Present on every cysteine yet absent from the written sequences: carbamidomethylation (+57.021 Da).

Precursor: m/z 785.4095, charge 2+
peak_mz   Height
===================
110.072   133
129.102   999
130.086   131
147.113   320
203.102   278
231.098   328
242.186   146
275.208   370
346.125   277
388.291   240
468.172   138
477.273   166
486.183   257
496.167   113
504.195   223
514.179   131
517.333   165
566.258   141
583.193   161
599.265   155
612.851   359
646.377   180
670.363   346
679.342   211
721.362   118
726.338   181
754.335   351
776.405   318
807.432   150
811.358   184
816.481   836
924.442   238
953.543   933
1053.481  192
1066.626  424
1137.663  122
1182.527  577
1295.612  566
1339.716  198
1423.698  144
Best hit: TEDSALHGIEELKK
Match confidence: confident
Also possible: none found
Modified residues: none
Chemical formula: C67H112N18O25
Calculated monoisotopic mass: 1568.8046 Da
Error: -0.1 ppm
Measured neutral mass: 1568.804 Da
Residues whose order the peaks leave open: T1-E2
Matched peaks: y1 at 147.11, y2 at 275.21, y3 at 388.29, y4 at 517.33, y5 at 646.38, y7 at 816.48, y8 at 953.54, y8++ at 477.27, y9 at 1066.63, y10 at 1137.66, y11++ at 612.85, y12 at 1339.72, y12++ at 670.36, b2 at 231.10, b3 at 346.13, b5 at 504.20, b7 at 754.34, b8 at 811.36, b9 at 924.44, b10 at 1053.48, b11 at 1182.53, b12 at 1295.61, b13 at 1423.70, y1-H2O at 129.10, y1-NH3 at 130.09, b5-H2O at 486.18, b6-H2O at 599.27, a2 at 203.10, a7 at 726.34, prec-H2O++ at 776.41, internal LK at 242.19, Imm-H at 110.07

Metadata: Source species: Homo sapiens. Tandem mass spectra were obtained by HCD.